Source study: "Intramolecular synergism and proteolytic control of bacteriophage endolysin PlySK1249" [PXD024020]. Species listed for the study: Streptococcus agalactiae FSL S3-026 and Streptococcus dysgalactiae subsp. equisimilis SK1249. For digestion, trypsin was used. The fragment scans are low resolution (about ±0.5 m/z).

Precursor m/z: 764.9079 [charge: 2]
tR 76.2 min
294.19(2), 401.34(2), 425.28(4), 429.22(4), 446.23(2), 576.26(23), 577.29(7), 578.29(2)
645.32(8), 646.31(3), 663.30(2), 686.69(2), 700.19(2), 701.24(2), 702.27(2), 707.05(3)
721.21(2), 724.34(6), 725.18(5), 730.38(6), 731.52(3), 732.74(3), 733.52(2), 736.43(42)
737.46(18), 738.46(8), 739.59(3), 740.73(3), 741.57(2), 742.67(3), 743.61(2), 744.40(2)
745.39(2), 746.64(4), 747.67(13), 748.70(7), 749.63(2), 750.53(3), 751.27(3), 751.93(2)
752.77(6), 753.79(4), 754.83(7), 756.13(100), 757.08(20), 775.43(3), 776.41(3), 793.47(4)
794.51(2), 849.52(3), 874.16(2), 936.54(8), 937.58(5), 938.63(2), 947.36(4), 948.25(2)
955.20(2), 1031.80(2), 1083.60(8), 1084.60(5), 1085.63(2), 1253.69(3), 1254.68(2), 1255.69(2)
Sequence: QFGIM(ox)SIPTLMFK
Probability: 0.90
Chemical formula: C71H113N15O18S2; Precursor error: +12.0 ppm; Share of listed intensity explained: 60%; Cleavages seen: 7 of 12; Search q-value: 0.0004
Peaks accounted for:
- 294.19: y2
- 425.28: y3
- 429.22: b4-17
- 446.23: b4
- 576.26: b5-17
- 577.29: b5-17 isotope
- 663.30: b6-17
- 736.43: y6
- 737.46: y6 isotope
- 756.13: prec-18^2
- 775.43: b7-18
- 776.41: b7-17
- 793.47: b7
- 794.51: b7 isotope
- 849.52: y7
- 936.54: y8
- 937.58: y8 isotope
- 1083.60: y9
- 1084.60: y9 isotope
- 1253.69: y11
- 1254.68: y11 isotope